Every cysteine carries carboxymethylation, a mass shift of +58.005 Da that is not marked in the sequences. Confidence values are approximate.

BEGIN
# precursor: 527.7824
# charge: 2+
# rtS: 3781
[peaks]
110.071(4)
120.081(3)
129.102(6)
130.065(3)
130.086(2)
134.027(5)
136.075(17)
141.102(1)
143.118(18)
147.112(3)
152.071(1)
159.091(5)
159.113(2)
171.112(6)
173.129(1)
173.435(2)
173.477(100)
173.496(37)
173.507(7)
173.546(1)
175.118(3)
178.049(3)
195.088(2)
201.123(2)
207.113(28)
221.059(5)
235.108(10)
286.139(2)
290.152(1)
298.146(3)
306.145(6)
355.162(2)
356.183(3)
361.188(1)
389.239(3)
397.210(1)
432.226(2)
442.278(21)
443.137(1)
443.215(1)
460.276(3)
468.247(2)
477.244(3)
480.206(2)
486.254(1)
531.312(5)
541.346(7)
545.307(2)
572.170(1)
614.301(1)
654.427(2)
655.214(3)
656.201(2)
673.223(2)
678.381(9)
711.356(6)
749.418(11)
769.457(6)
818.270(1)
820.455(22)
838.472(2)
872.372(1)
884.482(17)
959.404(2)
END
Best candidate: AYAAFAALEK, probability 99%
Molecular formula: C50H75N11O14 | Precursor error: +0.7 ppm | Share of listed intensity explained: 30% | Bond coverage: 7 of 9 | Observed mass: 1053.550 Da | Residues the ladder does not order: A1-Y2, L8-E9
Identified fragments: 147.112 y1 +K; 389.239 y3 +LE; 460.276 y4 +A; 531.312 y5 +A; 678.381 y6 +F; 749.418 y7 +A; 820.455 y8 +A; 235.108 b2 +AY; 306.145 b3 +A; 129.102 y1-H2O; 130.086 y1-NH3; 207.113 a2; 290.152 internal-AAF; 361.188 internal-AAFA; 120.081 immonium F; 136.075 immonium Y

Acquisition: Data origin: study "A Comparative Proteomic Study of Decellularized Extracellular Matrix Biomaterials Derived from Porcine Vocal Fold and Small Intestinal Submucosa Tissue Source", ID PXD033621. organism=Sus scrofa. Experimental condition: material: vocal fold; treatment: decellularized. Cleaved with trypsin. Acquired on Orbitrap Fusion.